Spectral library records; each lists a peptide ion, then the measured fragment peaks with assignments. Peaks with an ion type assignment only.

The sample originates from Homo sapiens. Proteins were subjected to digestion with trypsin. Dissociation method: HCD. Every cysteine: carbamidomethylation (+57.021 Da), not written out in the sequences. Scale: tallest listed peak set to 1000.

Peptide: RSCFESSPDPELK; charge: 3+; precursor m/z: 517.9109
120.081, 607 [immonium F]
129.102, 222 [y1-H2O]
130.086, 69 [y1-NH3]
147.113, 99 [y1]
185.092, 92 [SP internal]
199.108, 36 [PE-CO internal]
202.589, 74 [b3²⁺]
213.087, 186 [PD internal]
227.102, 157 [PE internal]
244.140, 56 [b2]
260.197, 239 [y2]
277.118, 42 [FE internal]
340.187, 125 [PEL internal]
342.129, 37 [DPE internal]
349.689, 352 [y6²⁺]
375.155, 67 [b6-H2O²⁺]
376.177, 47 [a3]
384.159, 39 [b6²⁺]
404.170, 559 [b3]
439.183, 105 [PDPE internal]
486.292, 1000 [y4]
523.244, 220 [a4]
551.239, 598 [b4]
601.318, 118 [y5]
652.288, 98 [a5]
680.280, 459 [b5]
698.372, 731 [y6]
739.319, 71 [a6]
749.303, 391 [b6-H2O]
767.313, 212 [b6]
785.405, 135 [y7]
826.350, 119 [a7]
854.341, 157 [b7]
872.435, 277 [y8]
Conf.: 0.99

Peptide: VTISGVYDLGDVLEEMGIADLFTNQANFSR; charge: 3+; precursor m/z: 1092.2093
102.056, 130 [immonium E]
104.053, 212 [immonium M]
120.081, 578 [immonium F]
136.076, 286 [immonium Y]
143.118, 145 [LG-CO internal]
171.113, 116 [LG internal]
173.129, 112 [a2]
175.119, 257 [y1]
183.113, 125 [b2-H2O]
201.124, 286 [b2]
243.134, 148 [LE internal]
249.124, 89 [FT internal]
259.093, 180 [EE internal]
262.151, 397 [y2]
296.197, 199 [b3-H2O]
300.156, 108 [IAD internal]
357.177, 118 [GIAD internal]
372.177, 130 [LEE internal]
401.240, 83 [b4]
409.220, 293 [y3]
440.251, 212 [b5-H2O]
458.263, 89 [b5]
523.263, 415 [y4]
529.335, 80 [a6]
539.319, 273 [b6-H2O]
557.332, 210 [b6]
594.301, 411 [y5]
722.359, 261 [y6]
819.383, 83 [y7-NH3]
835.422, 148 [b8]
836.404, 564 [y7]
920.424, 92 [y8-NH3]
930.498, 130 [b9-H2O]
937.451, 980 [y8]
948.506, 100 [b9]
1067.496, 113 [y9-NH3]
1084.520, 1000 [y9]
1120.554, 238 [b11]
1197.603, 341 [y10]
1201.610, 122 [b12-H2O]
1219.624, 229 [b12]
1312.631, 705 [y11]
1332.709, 104 [b13]
1366.644, 132 [y12-NH3]
1383.668, 844 [y12]
1496.748, 128 [y13]
1553.775, 287 [y14]
1684.812, 138 [y15]
Conf.: 0.99

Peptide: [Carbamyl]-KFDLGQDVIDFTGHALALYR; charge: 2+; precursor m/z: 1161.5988
120.081, 33 [immonium F]
175.119, 178 [y1]
256.165, 26 [ALA internal]
338.182, 65 [y2]
417.175, 57 [b3-NH3]
434.205, 50 [b3]
451.265, 121 [y3]
522.301, 192 [y4]
547.290, 41 [b4]
635.388, 176 [y5]
706.424, 154 [y6]
732.363, 49 [b6]
830.361, 176 [b7-NH3]
843.479, 100 [y7]
847.398, 108 [b7]
888.451, 170 [y16²⁺]
900.502, 229 [y8]
929.447, 49 [b8-NH3]
944.989, 229 [y17²⁺]
946.452, 60 [b8]
1001.554, 199 [y9]
1042.513, 55 [b9-NH3]
1059.541, 42 [b9]
1076.049, 216 [y19²⁺]
1131.574, 166 [y10-NH3]
1148.618, 568 [y10]
1153.084, 1000 [prec-NH3²⁺]
1157.542, 55 [b10-NH3]
1174.560, 117 [b10]
1263.648, 648 [y11]
1376.727, 574 [y12]
1475.802, 215 [y13]
1590.826, 186 [y14]
1591.829, 268 [y14 isotope]
1775.904, 301 [y16]
1888.972, 110 [y17]
Conf.: 0.99

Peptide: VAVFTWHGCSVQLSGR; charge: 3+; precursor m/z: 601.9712
101.072, 82 [immonium Q]
110.072, 960 [immonium H]
120.081, 605 [immonium F]
143.118, 848 [a2]
158.093, 133 [y1-NH3]
159.092, 502 [immonium W]
171.113, 813 [b2]
173.129, 93 [LS-CO internal]
175.119, 374 [y1]
195.089, 141 [HG internal]
201.124, 105 [LS internal]
219.150, 183 [VF-CO internal]
232.140, 113 [y2]
242.150, 249 [QL internal]
247.145, 107 [VF internal]
270.182, 87 [b3]
319.173, 170 [y3]
324.146, 141 [WH internal]
348.192, 70 [VFT internal]
432.257, 173 [y4]
550.768, 495 [y10²⁺]
560.316, 196 [y5]
635.292, 82 [y11-NH3²⁺]
643.807, 85 [y11²⁺]
659.388, 75 [y6]
694.333, 97 [y12²⁺]
746.419, 125 [y7]
767.861, 74 [y13²⁺]
768.364, 97 [y13²⁺ isotope]
906.449, 170 [y8]
963.469, 1000 [y9]
1100.527, 391 [y10]
1286.612, 76 [y11]
Conf.: 0.99